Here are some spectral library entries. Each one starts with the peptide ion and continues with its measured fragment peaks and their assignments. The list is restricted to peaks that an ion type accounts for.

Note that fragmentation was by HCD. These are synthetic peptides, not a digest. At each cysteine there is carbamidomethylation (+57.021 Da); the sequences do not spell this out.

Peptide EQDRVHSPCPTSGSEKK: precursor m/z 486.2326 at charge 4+
129.102 4 y1-H2O
129.594 2 y2-NH3++
138.108 3 y2++
147.113 2 y1
258.091 3 int(PC)
274.655 4 y5++
275.207 4 y2
318.171 7 y6++
360.182 3 y7-NH3++
364.178 3 y10+++
370.498 3 b9+++
374.180 3 b6-H2O++
383.186 4 b6++
393.188 2 y11+++
417.222 6 y8++
417.695 4 b7-H2O++
426.701 8 b7++
436.531 8 b11+++
466.221 2 b8-H2O++
481.730 92 precursor-H2O++++
481.980 100 precursor-NH3++++
491.282 5 y4
545.764 9 y10++
546.234 16 b9-H2O++
548.304 16 y5
555.243 36 b9++
562.273 4 y15+++
589.280 5 y11++
617.326 2 y6-H2O
635.336 34 y6
645.288 7 b11-H2O++
654.293 4 b11++
736.383 4 y7
765.364 2 b6
825.351 2 b15-H2O++
833.436 4 y8
834.360 3 b15++
Est. probability: 99%

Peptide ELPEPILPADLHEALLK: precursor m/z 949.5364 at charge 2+
183.149 1 int(LP-CO)
199.108 2 int(PE-CO)
211.145 1 int(LP)
215.139 2 a2
227.103 13 int(PE)
243.134 3 b2
260.198 1 y2
322.176 2 b3-H2O
324.157 2 int(PEP)
324.228 3 int(PIL)
340.187 2 b3
437.240 5 int(LPEP)
444.320 1 y4
451.220 2 b4-H2O
469.230 9 b4
550.325 8 int(PEPIL)
610.355 1 y11++
661.356 6 b6-H2O
679.368 4 b6
715.426 34 y13++
774.439 2 b7-H2O
792.451 13 b7
819.467 2 y15-H2O++
823.506 2 y7
828.474 89 y15++
828.974 100 y15++ isotope
876.482 1 b16++
885.016 2 y16++
940.534 42 precursor-H2O++
941.033 61 precursor-H2O++ isotope
1106.622 25 y10
1219.707 6 y11
1429.844 11 y13
Est. probability: 99%

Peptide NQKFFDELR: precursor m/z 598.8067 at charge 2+
120.081 11 Imm-F
158.092 6 y1-NH3
175.119 30 y1
226.082 19 b2-NH3
235.107 2 int(FD-CO)
243.109 14 b2
245.077 4 int(DE)
263.104 2 int(FD)
267.147 6 int(FF-CO)
271.177 5 y2-NH3
288.203 17 y2
295.144 5 int(FF)
354.179 4 b3-NH3
392.145 6 int(FDE)
399.234 3 y3-H2O
410.169 5 int(FFD)
417.245 35 y3
469.241 3 y7-NH3++
477.756 7 y7++
501.247 4 b4-NH3
505.232 3 int(FDEL)
515.249 3 y4-NH3
518.272 5 b4
532.273 16 y4
539.216 4 int(FFDE)
590.291 4 precursor-NH3++
679.341 56 y5
826.409 100 y6
937.479 3 y7-NH3
954.504 39 y7
Est. probability: 99%

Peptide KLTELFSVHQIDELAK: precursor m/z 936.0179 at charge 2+
129.102 8 y1-H2O
147.113 6 y1
218.151 9 y2
331.234 10 y3
460.279 32 y4
472.279 6 b4
575.308 6 y5
585.364 23 b5
688.401 7 y6
732.434 17 b6
770.899 10 b13++
815.429 20 y14++
815.930 25 y14++ isotope
819.465 5 b7
827.435 24 b14++
862.967 54 b15++
871.976 27 y15++
900.525 6 b8-H2O
927.497 100 precursor-NH3++
953.502 30 y8
1055.596 12 b9
1139.610 24 y10
1286.670 24 y11
1296.729 7 b11
1399.755 9 y12
1411.750 21 b12
1528.797 7 y13
Est. probability: 99%

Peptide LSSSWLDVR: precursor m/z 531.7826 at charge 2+
158.092 4 y1-NH3
159.092 15 Imm-W
173.128 49 a2
175.119 23 y1
183.113 11 b2-H2O
201.123 27 b2
229.118 4 int(LD)
246.124 3 int(SW-CO)
257.161 4 y2-NH3
270.147 5 b3-H2O
274.120 6 int(SW)
274.187 100 y2
336.180 4 y5-NH3++
372.187 4 y3-NH3
389.215 12 y3
415.200 3 int(WLD)
485.276 4 y4-NH3
502.300 17 y4
688.378 19 y5
775.409 17 y6
862.441 41 y7
931.464 5 y8-H2O
949.472 36 y8
Est. probability: 99%